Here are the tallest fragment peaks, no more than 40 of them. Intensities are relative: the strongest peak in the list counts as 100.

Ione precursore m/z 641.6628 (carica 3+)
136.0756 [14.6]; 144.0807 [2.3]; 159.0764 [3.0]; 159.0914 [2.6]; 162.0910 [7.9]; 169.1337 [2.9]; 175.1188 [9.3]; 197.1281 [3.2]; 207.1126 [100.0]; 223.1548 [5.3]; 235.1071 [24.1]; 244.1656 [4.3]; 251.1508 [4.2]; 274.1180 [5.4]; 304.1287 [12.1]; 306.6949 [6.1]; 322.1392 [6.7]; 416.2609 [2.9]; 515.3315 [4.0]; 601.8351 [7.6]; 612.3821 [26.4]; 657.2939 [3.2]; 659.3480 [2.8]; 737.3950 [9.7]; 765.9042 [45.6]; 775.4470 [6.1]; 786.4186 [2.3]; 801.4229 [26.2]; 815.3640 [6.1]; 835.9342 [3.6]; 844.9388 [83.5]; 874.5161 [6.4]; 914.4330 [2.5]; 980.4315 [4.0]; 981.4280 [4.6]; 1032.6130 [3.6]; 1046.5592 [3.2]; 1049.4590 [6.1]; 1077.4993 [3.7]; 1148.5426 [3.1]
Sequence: SFSAGGVDRGDVYPVQLR
Certainty: 99%
Monoisotopic mass: 1921.9646 Da; Share of listed intensity explained: 87%; Backbone bonds with an ion: 13 of 17; Neutral mass: 1921.967 Da; Order taken from the database: S1-F2, G6-V7, G10-D11, Q16-L17
Annotated peaks: 136.0756: imm. Y, 159.0764: int SA, 169.1337: int PV-CO, 175.1188: y(1), 197.1281: int PV, 207.1126: a(2), 235.1071: b(2), 304.1287: b(3)-H2O, 306.6949: y(5)(2+), 322.1392: b(3), 416.2609: y(3), 515.3315: y(4), 601.8351: y(10)(2+), 612.3821: y(5), 659.3480: y(11)(2+), 737.3950: y(13)(2+), 765.9042: y(14)(2+), 775.4470: y(6), 801.4229: y(15)(2+), 835.9342: y(16)-H2O(2+), 844.9388: y(16)(2+), 874.5161: y(7), 1046.5592: y(9), 1049.4590: b(11), 1148.5426: b(12)

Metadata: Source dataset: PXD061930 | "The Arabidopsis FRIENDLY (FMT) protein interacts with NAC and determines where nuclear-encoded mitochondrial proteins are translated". Species: Arabidopsis thaliana. Conditions of this sample: material: seedlings; time: 8 days growth, 6 h biotin labelling; medium: liquid medium; extract: streptavidin-purified biotinylated proteins, on-bead trypsin digest. Digestion: trypsin. Instrument: Q Exactive Plus.